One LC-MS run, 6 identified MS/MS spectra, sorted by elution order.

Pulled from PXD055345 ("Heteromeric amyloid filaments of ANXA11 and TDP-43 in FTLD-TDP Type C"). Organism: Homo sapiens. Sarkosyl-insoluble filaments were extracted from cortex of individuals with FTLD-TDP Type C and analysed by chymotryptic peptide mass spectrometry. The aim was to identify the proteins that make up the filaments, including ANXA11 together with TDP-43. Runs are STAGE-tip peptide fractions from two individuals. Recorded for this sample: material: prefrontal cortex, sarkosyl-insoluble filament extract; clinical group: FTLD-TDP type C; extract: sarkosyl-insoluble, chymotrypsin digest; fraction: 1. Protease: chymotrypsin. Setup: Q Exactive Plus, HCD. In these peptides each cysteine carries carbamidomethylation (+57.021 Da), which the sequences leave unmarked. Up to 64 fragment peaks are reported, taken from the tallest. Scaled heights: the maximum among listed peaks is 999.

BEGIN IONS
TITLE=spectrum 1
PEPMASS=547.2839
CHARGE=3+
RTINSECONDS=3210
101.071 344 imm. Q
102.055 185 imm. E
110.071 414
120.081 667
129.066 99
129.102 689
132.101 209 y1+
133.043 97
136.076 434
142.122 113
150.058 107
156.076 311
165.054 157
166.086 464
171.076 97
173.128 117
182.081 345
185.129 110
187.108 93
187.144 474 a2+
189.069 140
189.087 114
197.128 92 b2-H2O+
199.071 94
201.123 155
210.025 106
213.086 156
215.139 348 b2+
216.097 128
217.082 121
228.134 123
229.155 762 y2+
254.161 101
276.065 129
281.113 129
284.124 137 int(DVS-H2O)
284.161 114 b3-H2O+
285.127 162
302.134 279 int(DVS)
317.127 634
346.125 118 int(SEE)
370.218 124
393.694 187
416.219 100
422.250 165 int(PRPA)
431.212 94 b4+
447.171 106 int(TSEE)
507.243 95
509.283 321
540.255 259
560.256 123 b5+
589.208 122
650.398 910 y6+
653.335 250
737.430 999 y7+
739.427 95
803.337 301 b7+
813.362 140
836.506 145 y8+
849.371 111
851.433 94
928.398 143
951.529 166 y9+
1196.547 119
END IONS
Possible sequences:
1. ITSEEQDVSPRPAPL with an M+1 precursor [near certain, 99%]
Neutral mass: 1638.830 Da (M+1 peak)

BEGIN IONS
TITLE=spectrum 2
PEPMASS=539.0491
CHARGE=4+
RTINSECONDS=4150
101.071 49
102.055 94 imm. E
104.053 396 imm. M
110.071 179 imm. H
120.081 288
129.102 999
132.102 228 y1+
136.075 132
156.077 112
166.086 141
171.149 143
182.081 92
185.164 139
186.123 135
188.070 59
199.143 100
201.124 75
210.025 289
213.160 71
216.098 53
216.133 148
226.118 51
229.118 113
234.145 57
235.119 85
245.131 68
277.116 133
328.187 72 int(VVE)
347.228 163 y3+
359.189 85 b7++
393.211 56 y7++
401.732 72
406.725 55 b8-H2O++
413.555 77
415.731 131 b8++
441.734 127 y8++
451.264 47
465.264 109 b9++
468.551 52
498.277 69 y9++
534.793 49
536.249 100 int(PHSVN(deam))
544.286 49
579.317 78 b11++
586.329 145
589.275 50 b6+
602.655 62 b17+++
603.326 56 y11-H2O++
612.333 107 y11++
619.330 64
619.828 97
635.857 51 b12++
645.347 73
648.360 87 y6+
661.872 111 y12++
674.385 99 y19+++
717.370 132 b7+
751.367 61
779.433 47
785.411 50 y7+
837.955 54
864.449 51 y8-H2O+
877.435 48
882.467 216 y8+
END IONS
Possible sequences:
1. MGKNTGKIVVELPHSVN(deam)SKL with an M+1 precursor [very likely, 90%]
Neutral mass: 2152.167 Da (M+1 peak)

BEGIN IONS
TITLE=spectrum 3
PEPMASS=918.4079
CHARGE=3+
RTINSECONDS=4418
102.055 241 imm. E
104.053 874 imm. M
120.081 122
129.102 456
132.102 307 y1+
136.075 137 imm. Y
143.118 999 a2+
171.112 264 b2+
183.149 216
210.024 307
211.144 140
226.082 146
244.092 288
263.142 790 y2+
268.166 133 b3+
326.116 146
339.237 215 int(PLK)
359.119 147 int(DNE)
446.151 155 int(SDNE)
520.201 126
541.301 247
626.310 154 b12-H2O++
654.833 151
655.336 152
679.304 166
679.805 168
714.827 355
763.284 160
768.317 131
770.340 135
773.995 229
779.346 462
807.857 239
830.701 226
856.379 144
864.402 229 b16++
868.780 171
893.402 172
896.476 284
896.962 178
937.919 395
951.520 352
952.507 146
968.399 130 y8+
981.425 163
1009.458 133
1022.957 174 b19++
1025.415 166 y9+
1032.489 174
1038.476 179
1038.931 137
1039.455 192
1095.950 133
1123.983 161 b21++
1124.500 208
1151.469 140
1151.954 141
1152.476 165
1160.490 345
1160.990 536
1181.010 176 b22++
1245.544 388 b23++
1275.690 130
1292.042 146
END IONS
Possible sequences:
1. GIPLKDGDEKTDEEAEGPYSDNEML with an M+1 precursor [very likely, 90%]
Neutral mass: 2752.202 Da (M+1 peak)

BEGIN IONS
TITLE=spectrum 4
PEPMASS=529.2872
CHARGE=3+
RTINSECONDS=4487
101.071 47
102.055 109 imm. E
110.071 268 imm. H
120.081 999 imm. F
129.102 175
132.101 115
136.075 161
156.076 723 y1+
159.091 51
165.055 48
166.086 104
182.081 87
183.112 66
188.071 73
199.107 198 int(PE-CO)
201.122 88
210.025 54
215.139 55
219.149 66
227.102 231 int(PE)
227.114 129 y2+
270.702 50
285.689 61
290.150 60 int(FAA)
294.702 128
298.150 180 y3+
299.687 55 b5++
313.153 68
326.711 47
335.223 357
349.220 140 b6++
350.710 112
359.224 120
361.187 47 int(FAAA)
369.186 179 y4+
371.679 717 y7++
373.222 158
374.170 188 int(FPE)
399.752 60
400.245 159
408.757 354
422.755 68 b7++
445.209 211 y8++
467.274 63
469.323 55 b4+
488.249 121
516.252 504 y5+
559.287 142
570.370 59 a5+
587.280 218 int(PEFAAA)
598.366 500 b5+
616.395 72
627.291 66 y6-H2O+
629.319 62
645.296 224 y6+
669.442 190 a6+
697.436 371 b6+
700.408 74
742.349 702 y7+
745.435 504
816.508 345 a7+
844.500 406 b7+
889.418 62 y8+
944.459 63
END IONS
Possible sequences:
1. RKALEVFPEFAAAH [near certain, 99%]
Neutral mass: 1584.840 Da

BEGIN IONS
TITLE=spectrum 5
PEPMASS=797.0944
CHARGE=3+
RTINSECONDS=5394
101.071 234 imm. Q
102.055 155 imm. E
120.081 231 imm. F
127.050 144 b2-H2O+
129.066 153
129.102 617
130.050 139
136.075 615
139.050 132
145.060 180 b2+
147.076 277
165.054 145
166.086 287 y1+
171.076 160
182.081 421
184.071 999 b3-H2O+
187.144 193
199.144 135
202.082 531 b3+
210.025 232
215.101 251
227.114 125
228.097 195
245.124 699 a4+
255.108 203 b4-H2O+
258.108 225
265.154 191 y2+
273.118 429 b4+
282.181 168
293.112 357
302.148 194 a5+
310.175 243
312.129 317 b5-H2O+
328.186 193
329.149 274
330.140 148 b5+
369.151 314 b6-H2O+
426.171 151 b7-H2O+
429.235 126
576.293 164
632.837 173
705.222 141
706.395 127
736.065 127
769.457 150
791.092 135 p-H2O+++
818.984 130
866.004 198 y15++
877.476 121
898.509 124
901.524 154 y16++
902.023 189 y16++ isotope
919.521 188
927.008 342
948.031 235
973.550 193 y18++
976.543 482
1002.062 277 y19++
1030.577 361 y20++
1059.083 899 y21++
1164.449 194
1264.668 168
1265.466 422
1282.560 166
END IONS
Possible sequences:
1. GSGAGGGGSAEQLDALVKKDKVVVF [very likely, 90%]
Neutral mass: 2388.261 Da

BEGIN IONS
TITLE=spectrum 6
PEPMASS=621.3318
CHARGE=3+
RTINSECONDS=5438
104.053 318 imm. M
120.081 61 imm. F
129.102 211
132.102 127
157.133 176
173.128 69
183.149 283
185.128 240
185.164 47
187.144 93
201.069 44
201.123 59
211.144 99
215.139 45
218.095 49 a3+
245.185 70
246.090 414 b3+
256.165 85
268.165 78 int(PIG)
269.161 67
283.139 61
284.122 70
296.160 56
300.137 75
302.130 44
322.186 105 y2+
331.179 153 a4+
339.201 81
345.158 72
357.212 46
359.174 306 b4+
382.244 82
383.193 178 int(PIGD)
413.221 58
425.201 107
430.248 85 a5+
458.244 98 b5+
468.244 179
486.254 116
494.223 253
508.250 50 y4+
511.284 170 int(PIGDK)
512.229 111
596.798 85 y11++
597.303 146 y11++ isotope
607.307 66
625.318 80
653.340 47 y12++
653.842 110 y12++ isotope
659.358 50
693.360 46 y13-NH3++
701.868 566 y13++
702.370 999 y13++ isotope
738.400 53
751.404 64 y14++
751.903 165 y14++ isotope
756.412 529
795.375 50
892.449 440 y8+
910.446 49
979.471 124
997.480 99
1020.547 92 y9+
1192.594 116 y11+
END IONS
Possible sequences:
1. GGMLVPIGDKPSSIADRF with an M+2 precursor [near certain, 99%]
Neutral mass: 1860.974 Da (M+2 peak)